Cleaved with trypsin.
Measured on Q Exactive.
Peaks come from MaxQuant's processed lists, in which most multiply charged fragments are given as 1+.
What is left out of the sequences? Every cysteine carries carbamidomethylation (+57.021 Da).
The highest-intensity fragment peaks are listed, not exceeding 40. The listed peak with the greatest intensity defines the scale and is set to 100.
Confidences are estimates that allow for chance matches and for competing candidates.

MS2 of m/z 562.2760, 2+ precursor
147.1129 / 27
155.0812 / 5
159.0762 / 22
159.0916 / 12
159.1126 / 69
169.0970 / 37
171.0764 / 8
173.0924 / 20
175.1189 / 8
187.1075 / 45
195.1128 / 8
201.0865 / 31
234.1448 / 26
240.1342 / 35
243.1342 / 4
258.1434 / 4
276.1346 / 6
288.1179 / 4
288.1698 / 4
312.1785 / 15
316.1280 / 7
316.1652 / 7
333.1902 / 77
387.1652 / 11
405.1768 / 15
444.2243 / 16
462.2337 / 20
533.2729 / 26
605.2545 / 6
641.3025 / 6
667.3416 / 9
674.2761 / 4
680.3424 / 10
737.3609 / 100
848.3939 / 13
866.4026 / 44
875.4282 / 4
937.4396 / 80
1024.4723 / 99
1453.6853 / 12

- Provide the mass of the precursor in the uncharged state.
  With 1.00728 as the proton mass, (m/z − 1.00728) × 2 = 1122.537 Da.

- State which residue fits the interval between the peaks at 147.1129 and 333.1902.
  Taking the difference yields 186.0773, in agreement with tryptophan (W), residue mass 186.0793.

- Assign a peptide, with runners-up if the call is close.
  1. VSAEGFAEWK (firm)

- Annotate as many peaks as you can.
  147.1129 [y1] | 159.0762 [internal SA] | 159.0916 [Imm-W] | 159.1126 [a2] | 169.0970 [b2-H2O] | 173.0924 [internal AE-CO] | 187.1075 [b2] | 201.0865 [internal AE] | 240.1342 [b3-H2O] | 258.1434 [b3] | 276.1346 [internal GFA] | 288.1179 [internal SAE] | 316.1280 [internal EW] | 316.1652 [y2-NH3] | 333.1902 [y2] | 387.1652 [internal AEW] | 405.1768 [internal AEGF] | 444.2243 [y3-H2O] | 462.2337 [y3] | 533.2729 [y4] | 680.3424 [y5] | 737.3609 [y6] | 848.3939 [y7-H2O] | 866.4026 [y7] | 937.4396 [y8] | 1024.4723 [y9]